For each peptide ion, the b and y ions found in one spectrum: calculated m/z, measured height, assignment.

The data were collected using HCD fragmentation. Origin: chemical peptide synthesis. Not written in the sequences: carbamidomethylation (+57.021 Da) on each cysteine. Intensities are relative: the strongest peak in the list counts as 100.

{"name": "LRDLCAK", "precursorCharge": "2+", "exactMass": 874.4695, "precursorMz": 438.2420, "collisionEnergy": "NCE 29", "mz_array": [147.113, 218.150, 378.181, 381.700, 385.219, 491.265, 498.303, 606.292, 658.334, 729.371], "intensity_array": [100.0, 31.4, 9.5, 6.5, 33.7, 19.1, 25.4, 41.5, 65.1, 77.2], "label": ["y1", "y2", "y3", "y6(2+)", "b3", "y4", "b4", "y5", "b5", "b6"]}

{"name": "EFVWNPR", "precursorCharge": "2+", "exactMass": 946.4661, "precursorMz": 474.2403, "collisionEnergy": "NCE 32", "mz_array": [175.119, 272.172, 277.118, 286.651, 336.185, 376.187, 386.215, 572.294, 671.362, 818.431], "intensity_array": [9.4, 32.4, 14.4, 1.6, 1.3, 1.0, 37.4, 100.0, 46.8, 2.6], "label": ["y1", "y2", "b2", "y4(2+)", "y5(2+)", "b3", "y3", "y4", "y5", "y6"]}

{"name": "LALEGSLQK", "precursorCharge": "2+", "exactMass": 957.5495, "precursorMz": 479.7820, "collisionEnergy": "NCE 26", "mz_array": [147.113, 185.128, 275.171, 298.213, 387.721, 427.255, 475.287, 532.309, 661.352, 774.436, 845.473], "intensity_array": [19.2, 49.5, 4.1, 8.6, 22.7, 4.4, 3.7, 40.2, 50.9, 100.0, 44.2], "label": ["y1", "b2", "y2", "b3", "y7(2+)", "b4", "y4", "y5", "y6", "y7", "y8"]}

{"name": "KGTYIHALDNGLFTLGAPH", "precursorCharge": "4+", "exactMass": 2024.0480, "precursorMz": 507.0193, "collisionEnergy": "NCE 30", "mz_array": [156.077, 186.124, 247.640, 253.130, 298.164, 324.167, 350.692, 371.698, 381.188, 386.211, 442.753, 488.253, 494.272, 500.267, 511.268, 557.288, 563.319, 585.799, 595.320, 642.341, 700.378, 715.875, 742.388, 766.399, 771.415, 1170.590], "intensity_array": [24.8, 1.5, 4.7, 56.8, 4.6, 3.4, 5.3, 3.4, 56.1, 4.5, 3.6, 1.7, 29.0, 10.9, 3.0, 8.3, 3.6, 100.0, 23.7, 51.1, 2.7, 11.5, 7.7, 7.0, 2.6, 2.5], "label": ["y1", "b2", "y5(2+)", "y2", "y6(2+)", "y3", "b6(2+)", "y7(2+)", "y4", "b7(2+)", "b8(2+)", "y14(3+)", "y5", "b9(2+)", "b14(3+)", "b10(2+)", "b5", "b11(2+)", "y6", "b12(2+)", "b6", "b13(2+)", "y7", "b14(2+)", "b7", "b11"]}

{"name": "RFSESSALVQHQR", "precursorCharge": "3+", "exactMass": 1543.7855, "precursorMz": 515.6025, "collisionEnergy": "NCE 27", "mz_array": [175.119, 220.622, 284.651, 303.178, 334.185, 383.180, 390.727, 426.246, 439.722, 440.236, 469.762, 489.256, 513.278, 520.251, 568.295, 607.283, 621.815, 667.363, 685.844, 694.315, 694.849, 765.353, 780.448, 878.437, 977.505, 1105.564], "intensity_array": [15.5, 10.6, 5.2, 21.3, 27.7, 9.4, 19.4, 11.1, 11.9, 57.0, 2.7, 10.0, 4.4, 8.6, 100.0, 8.1, 7.0, 66.7, 6.7, 20.9, 3.9, 84.5, 18.7, 67.8, 14.2, 10.7], "label": ["y1", "y3(2+)", "y4(2+)", "y2", "y5(2+)", "b7(2+)", "y6(2+)", "y7(2+)", "b8(2+)", "y3", "y8(2+)", "b9(2+)", "y9(2+)", "b4", "y4", "b5", "b11(2+)", "y5", "b12(2+)", "b6", "y12(2+)", "b7", "y6", "b8", "b9", "b10"]}

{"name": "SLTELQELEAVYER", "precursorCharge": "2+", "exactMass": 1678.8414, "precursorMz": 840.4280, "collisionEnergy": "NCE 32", "mz_array": [175.119, 201.123, 302.171, 304.162, 431.214, 467.225, 544.298, 566.293, 625.325, 637.330, 672.356, 766.373, 801.399, 879.457, 914.483, 1008.500, 1043.526, 1136.558, 1249.642, 1378.685, 1479.733], "intensity_array": [22.1, 40.2, 22.9, 12.0, 22.0, 47.8, 9.3, 20.9, 1.0, 50.1, 2.8, 56.5, 5.2, 64.7, 1.8, 84.4, 1.2, 100.0, 52.4, 20.6, 16.0], "label": ["y1", "b2", "b3", "y2", "b4", "y3", "b5", "y4", "y10(2+)", "y5", "b6", "y6", "b7", "y7", "b8", "y8", "b9", "y9", "y10", "y11", "y12"]}

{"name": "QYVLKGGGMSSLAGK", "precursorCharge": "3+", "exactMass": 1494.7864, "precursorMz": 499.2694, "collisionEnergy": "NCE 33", "mz_array": [147.113, 204.134, 275.171, 292.129, 347.184, 388.255, 391.198, 475.287, 496.763, 553.305, 562.320, 602.840, 684.371, 693.360, 750.381, 807.403, 864.424, 992.519], "intensity_array": [63.1, 83.7, 87.8, 12.1, 3.5, 34.4, 5.9, 44.5, 82.6, 28.9, 89.5, 15.7, 4.5, 5.6, 16.5, 16.1, 100.0, 19.5], "label": ["y1", "y2", "y3", "b2", "y7(2+)", "y4", "b3", "y5", "y11(2+)", "y12(2+)", "y6", "y13(2+)", "y14(2+)", "y7", "y8", "y9", "y10", "y11"]}

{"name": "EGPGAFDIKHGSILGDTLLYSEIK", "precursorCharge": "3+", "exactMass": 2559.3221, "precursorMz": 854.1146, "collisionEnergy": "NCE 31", "mz_array": [147.113, 187.071, 260.197, 284.124, 412.183, 476.271, 559.251, 639.335, 752.419, 823.443, 865.503, 887.491, 915.457, 966.551, 1001.546, 1075.081, 1081.578, 1086.552, 1110.599, 1138.599, 1139.110, 1251.683, 1508.821], "intensity_array": [46.2, 12.1, 29.5, 13.6, 12.7, 21.6, 17.9, 29.2, 44.8, 44.0, 26.3, 28.7, 18.7, 28.4, 41.9, 66.7, 29.6, 18.8, 30.3, 100.0, 28.7, 54.9, 21.8], "label": ["y1", "b2", "y2", "b3", "b5", "y4", "b6", "y5", "y6", "y15(2+)", "y7", "y16(2+)", "b9", "y8", "y18(2+)", "y19(2+)", "y9", "b21(2+)", "y20(2+)", "y10", "y21(2+)", "y11", "y14"]}

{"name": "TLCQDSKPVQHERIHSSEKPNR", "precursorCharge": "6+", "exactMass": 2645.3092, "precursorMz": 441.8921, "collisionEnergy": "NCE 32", "mz_array": [175.119, 193.611, 215.139, 289.162, 375.170, 386.215, 409.212, 497.259, 514.310, 534.283, 539.945, 572.968, 605.319, 612.334, 643.352, 648.017, 676.855, 715.370, 730.384, 745.385, 809.414, 817.416, 858.948, 907.474], "intensity_array": [15.4, 16.6, 12.3, 9.9, 4.5, 92.2, 8.3, 31.1, 18.9, 32.4, 12.4, 23.3, 100.0, 5.8, 7.2, 5.2, 10.6, 13.2, 18.0, 23.7, 27.6, 12.7, 7.2, 12.9], "label": ["y1", "y3(2+)", "b2", "y2", "b3", "y3", "y7(2+)", "y12(3+)", "y4", "y9(2+)", "y13(3+)", "y14(3+)", "y15(3+)", "y10(2+)", "y5", "y16(3+)", "y11(2+)", "y18(3+)", "y6", "y12(2+)", "y13(2+)", "y7", "y14(2+)", "y15(2+)"]}

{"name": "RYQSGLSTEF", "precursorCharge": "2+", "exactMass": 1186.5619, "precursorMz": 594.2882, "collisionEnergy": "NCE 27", "mz_array": [166.086, 295.129, 296.646, 320.172, 353.188, 396.177, 396.704, 448.230, 483.209, 511.749, 535.262, 592.284, 596.293, 653.314, 705.368, 740.346, 792.400, 893.448, 1022.490], "intensity_array": [77.9, 14.8, 4.4, 1.8, 18.0, 8.1, 6.8, 14.9, 7.2, 5.0, 7.7, 38.9, 0.6, 0.7, 100.0, 1.2, 54.0, 63.8, 89.6], "label": ["y1", "y2", "b5(2+)", "b2", "b6(2+)", "y3", "b7(2+)", "b3", "y4", "b9(2+)", "b4", "b5", "y5", "y6", "b6", "y7", "b7", "b8", "b9"]}

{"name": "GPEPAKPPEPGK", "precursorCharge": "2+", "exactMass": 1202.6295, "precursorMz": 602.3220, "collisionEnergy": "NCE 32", "mz_array": [147.113, 155.081, 204.134, 284.124, 301.187, 312.671, 339.184, 376.719, 381.177, 387.711, 430.230, 452.214, 460.764, 500.759, 525.285, 527.282, 529.269, 573.811, 580.309, 624.335, 677.362, 752.430, 774.414, 823.467, 903.457, 920.520, 1000.510, 1049.563, 1057.531], "intensity_array": [9.2, 65.7, 9.7, 40.2, 80.7, 0.4, 0.4, 2.9, 2.5, 0.9, 1.3, 7.4, 61.1, 0.7, 1.6, 5.2, 0.5, 3.6, 10.2, 89.6, 2.0, 12.9, 2.5, 10.4, 42.3, 100.0, 0.5, 10.9, 2.5], "label": ["y1", "b2", "y2", "b3", "y3", "y6(2+)", "b7(2+)", "y7(2+)", "b4", "b8(2+)", "y4", "b5", "y9(2+)", "b10(2+)", "y10(2+)", "y5", "b11(2+)", "y11(2+)", "b6", "y6", "b7", "y7", "b8", "y8", "b9", "y9", "b10", "y10", "b11"]}

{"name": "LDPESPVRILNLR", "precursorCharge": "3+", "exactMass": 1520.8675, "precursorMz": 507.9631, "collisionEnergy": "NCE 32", "mz_array": [175.119, 229.118, 288.203, 392.761, 402.246, 442.295, 490.822, 504.280, 515.330, 534.338, 560.822, 598.859, 628.414, 647.385, 704.899, 1120.636], "intensity_array": [2.6, 8.6, 0.5, 0.3, 0.8, 0.3, 8.7, 0.3, 0.7, 49.0, 0.2, 34.7, 1.3, 100.0, 5.9, 0.3], "label": ["y1", "b2", "y2", "y6(2+)", "y3", "y7(2+)", "y8(2+)", "b9(2+)", "y4", "y9(2+)", "b10(2+)", "y10(2+)", "y5", "y11(2+)", "y12(2+)", "b10"]}

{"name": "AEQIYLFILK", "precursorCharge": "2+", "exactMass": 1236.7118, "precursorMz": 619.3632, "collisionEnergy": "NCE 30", "mz_array": [147.113, 201.087, 260.197, 329.146, 373.281, 520.349, 633.433, 796.497, 909.581, 1037.639], "intensity_array": [63.9, 80.6, 36.4, 75.3, 22.1, 45.9, 35.4, 100.0, 62.4, 31.5], "label": ["y1", "b2", "y2", "b3", "y3", "y4", "y5", "y6", "y7", "y8"]}